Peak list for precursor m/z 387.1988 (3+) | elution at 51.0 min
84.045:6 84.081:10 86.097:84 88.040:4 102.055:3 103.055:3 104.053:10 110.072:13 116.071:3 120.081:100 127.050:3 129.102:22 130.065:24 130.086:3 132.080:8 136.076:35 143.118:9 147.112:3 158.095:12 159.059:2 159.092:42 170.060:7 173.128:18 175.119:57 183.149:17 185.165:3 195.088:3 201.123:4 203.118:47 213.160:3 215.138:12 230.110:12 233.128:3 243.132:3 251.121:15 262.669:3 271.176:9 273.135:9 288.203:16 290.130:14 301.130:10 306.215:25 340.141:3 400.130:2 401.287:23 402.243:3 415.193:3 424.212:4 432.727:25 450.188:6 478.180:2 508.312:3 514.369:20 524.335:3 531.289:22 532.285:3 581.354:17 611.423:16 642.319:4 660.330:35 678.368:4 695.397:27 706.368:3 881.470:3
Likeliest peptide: FMWNGHVLR
Assignment confidence: confident
Mods: none
Error: -0.9 ppm
Explained intensity: 51%
Cleavages seen: 6 of 8
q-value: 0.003
From protein: Phosphatidylinositol-3-phosphatase SAC1 (DPMN_170007, A0A9D4DXT4)
Order not shown by the fragments: F1-M2, H6-V7
Ions assigned:
mz,ion
86.10,imm(L/I)
104.05,imm(M)
110.07,imm(H)
120.08,imm(F)
158.10,y1-NH3
159.09,imm(W)
175.12,y1
185.17,int VL-CO
195.09,int GH
213.16,int VL
251.12,a2
262.67,y4(2+)
271.18,y2-NH3
273.14,int WN-CO
288.20,y2
301.13,int WN
432.73,y7-NH3(2+)
524.34,y4
581.35,y5
678.37,y6-NH3
695.40,y6
881.47,y7

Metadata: Sample source (organism): Dreissena polymorpha. The proteins were cleaved with trypsin. Mass spectrometer used: Q Exactive HF.